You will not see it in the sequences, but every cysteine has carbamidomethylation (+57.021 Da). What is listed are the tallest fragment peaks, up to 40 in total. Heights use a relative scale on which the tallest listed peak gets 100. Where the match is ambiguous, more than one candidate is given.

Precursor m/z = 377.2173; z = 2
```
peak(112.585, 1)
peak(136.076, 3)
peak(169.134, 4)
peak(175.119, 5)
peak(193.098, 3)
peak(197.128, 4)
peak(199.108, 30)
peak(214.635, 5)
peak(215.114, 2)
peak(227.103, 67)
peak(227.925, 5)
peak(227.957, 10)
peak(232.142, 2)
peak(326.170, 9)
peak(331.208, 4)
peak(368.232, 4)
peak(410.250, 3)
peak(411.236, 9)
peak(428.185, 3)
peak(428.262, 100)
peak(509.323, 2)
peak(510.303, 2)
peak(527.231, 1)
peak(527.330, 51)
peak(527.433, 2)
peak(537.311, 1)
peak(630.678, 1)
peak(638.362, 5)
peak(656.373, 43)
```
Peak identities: 169.134 = internal PV-CO, 175.119 = y1, 197.128 = internal PV, 199.108 = a2, 214.635 = y4^2+, 227.103 = b2, 326.170 = b3, 410.250 = y4-H2O, 411.236 = y4-NH3, 428.262 = y4, 510.303 = y5-NH3, 527.330 = y5, 638.362 = y6-H2O, 656.373 = y6
Shortlist:
- PEVGPVR, 0.95
Molecular formula: C33H56N10O10
Monoisotopic mass: 752.4181 Da
Matched intensity: 88%
Cleavages seen: 4 of 6
Measured neutral mass: 752.420 Da
Termini: one end was not made by the enzyme

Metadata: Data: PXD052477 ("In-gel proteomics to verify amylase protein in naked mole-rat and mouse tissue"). Organisms in this study: Mus musculus and Heterocephalus glaber. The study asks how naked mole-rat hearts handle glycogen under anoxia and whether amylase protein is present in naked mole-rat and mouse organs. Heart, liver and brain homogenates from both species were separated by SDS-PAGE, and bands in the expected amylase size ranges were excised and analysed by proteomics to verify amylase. The sample: extract: in-gel tryptic digest. Digestion was done with trypsin. Instrument: Orbitrap Exploris 480 (fragmentation by HCD).